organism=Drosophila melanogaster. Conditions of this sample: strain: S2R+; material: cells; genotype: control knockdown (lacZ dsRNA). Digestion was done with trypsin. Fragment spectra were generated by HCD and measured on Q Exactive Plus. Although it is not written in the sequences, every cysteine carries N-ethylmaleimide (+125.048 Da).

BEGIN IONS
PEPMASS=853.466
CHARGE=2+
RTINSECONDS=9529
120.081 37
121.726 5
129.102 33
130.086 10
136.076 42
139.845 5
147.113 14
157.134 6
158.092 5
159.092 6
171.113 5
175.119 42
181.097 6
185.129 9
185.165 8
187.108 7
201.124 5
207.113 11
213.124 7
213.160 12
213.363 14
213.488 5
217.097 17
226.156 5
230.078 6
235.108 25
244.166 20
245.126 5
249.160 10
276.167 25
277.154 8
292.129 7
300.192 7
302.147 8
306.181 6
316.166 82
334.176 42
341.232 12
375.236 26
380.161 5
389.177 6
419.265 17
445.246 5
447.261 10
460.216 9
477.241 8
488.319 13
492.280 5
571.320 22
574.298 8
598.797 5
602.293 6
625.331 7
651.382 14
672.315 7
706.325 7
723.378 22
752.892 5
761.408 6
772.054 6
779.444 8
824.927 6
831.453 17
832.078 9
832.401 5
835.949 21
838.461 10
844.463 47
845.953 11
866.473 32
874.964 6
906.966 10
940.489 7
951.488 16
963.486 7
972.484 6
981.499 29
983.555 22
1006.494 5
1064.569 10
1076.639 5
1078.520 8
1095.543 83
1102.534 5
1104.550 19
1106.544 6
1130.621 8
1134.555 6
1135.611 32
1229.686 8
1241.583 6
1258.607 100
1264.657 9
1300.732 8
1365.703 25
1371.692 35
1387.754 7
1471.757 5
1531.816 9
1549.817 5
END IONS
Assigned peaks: {"imm(F)": 120.08, "a2": 157.13, "y1-NH3": 158.09, "y1": 175.12, "b2": 185.13, "y2-NH3": 245.13, "y3-NH3": 302.15, "b3": 341.23, "y4-NH3": 389.18, "y5-NH3": 460.22, "y5": 477.24, "b9++": 492.28, "b5": 571.32, "b6-NH3": 625.33, "y7": 723.38, "y14-NH3++": 752.89, "y14++": 761.41, "precursor-H2O++": 844.46, "y9": 951.49, "b9": 983.56, "y10": 1064.57, "b10": 1130.62, "y11": 1135.61, "b11": 1229.69, "y12": 1264.66, "b12": 1300.73, "y13": 1365.70, "b13": 1387.75, "b15": 1531.82}
Rank 1: ALRTEAIVEFVASGSR
Estimated confidence: 99%
Formula: C74H124N22O24; Theoretical neutral mass: 1704.9159 Da; Intensity explained: 28%; Bond coverage: 12 of 15; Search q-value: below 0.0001; Observed mass: 1704.917 Da